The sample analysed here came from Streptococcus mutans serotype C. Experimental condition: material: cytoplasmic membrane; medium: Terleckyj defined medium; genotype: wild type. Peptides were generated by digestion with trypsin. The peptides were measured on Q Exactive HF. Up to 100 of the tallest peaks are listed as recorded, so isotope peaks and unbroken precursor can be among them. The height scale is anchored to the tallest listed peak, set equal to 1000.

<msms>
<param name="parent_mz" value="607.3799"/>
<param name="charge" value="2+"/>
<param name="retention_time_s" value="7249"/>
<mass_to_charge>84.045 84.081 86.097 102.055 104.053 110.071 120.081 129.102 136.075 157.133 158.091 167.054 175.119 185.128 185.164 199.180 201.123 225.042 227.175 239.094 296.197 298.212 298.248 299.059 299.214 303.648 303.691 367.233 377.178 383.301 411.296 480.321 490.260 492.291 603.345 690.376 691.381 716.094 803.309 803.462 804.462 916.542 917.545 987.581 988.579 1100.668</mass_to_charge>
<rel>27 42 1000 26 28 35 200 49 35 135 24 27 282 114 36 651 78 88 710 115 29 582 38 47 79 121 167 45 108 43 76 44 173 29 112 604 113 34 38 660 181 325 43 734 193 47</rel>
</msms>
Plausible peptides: {"LLAILSLLSDR": "very high"}
Molecular formula: C55H100N14O16 | Calculated monoisotopic mass: 1212.7442 Da | Precursor mass error: +0.9 ppm | Backbone bonds with an ion: 9 of 10 | Protein match: YafY family transcriptional regulator (IGS65_000350, A0AAX1K2P7) | Protein positions: 6-16 | Protein's organism: Streptococcus mutans | Observed mass: 1212.745 Da | Stretches of unproven order: S9-D10
Assigned peaks:
- 86.097: imm L/I
- 157.133: int. LA-CO
- 158.091: y1-NH3
- 175.119: y1
- 185.128: int. LA
- 199.180: a2
- 201.123: int. LS
- 227.175: b2
- 298.212: b3
- 299.214: b3 isotope
- 377.178: y3
- 383.301: a4
- 411.296: b4
- 490.260: y4
- 603.345: y5
- 690.376: y6
- 691.381: y6 isotope
- 803.462: y7
- 804.462: y7 isotope
- 916.542: y8
- 917.545: y8 isotope
- 987.581: y9
- 988.579: y9 isotope
- 1100.668: y10